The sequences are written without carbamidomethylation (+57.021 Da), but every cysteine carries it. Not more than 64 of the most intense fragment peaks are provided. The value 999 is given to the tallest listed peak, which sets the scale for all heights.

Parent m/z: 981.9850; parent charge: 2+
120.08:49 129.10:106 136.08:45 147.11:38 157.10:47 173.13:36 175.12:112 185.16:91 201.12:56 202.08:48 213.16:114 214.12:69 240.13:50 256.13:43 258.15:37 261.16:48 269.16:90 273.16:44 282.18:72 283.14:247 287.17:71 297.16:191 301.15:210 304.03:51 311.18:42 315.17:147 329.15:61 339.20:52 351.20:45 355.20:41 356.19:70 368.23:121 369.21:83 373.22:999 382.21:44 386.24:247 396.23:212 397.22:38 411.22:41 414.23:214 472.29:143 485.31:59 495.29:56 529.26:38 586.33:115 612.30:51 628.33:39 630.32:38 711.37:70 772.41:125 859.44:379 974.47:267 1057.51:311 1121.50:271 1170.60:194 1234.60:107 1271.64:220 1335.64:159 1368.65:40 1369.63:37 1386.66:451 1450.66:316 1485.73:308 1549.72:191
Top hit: VGGSIVDTIM[Oxidation]DSWNVPTR
Confidence: 0.99
PTMs: oxidation on M10
Matched intensity: 82%
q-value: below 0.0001
Precursor neutral mass: 1961.955 Da
Order not fixed by the main ion series: V1-G2, P16-T17
Peak annotations:
120.08 49 n/a
129.10 106 a2+
136.08 45 n/a
147.11 38 n/a
157.10 47 b2+
173.13 36 SI-CO internal
175.12 112 y1+
185.16 91 IV-CO internal
201.12 56 SI internal
202.08 48 GGS internal
213.16 114 IV internal
214.12 69 b3+
240.13 50 GSI-H2O internal
256.13 43 n/a
258.15 37 GSI internal
261.16 48 n/a
269.16 90 n/a
273.16 44 a4+
282.18 72 n/a
283.14 247 b4-H2O+
287.17 71 n/a
297.16 191 n/a
301.15 210 b4+
304.03 51 n/a
311.18 42 n/a
315.17 147 GGSI internal
329.15 61 n/a
339.20 52 n/a
351.20 45 n/a
355.20 41 n/a
356.19 70 y3-NH3+
368.23 121 n/a
369.21 83 n/a
373.22 999 y3+
382.21 44 n/a
386.24 247 a5+
396.23 212 b5-H2O+
397.22 38 n/a
411.22 41 n/a
414.23 214 b5+
472.29 143 y4+
485.31 59 n/a
495.29 56 b6-H2O+
529.26 38 n/a
586.33 115 y5+
612.30 51 n/a
628.33 39 b7+
630.32 38 n/a
711.37 70 b8-H2O+
772.41 125 y6+
859.44 379 y7+
974.47 267 y8+
1057.51 311 y9-CH4SO+
1121.50 271 y9+
1170.60 194 y10-CH4SO+
1234.60 107 y10+
1271.64 220 y11-CH4SO+
1335.64 159 y11+
1368.65 40 n/a
1369.63 37 n/a
1386.66 451 y12-CH4SO+
1450.66 316 y12+
1485.73 308 y13-CH4SO+
1549.72 191 y13+

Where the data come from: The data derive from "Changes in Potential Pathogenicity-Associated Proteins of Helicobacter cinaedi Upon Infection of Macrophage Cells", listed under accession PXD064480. Organism: Helicobacter cinaedi CCUG 18818 = ATCC BAA-847. Conditions of this sample: strain: ATCC BAA-847. Peptides were produced with trypsin as the protease. Spectra were acquired on Q Exactive HF.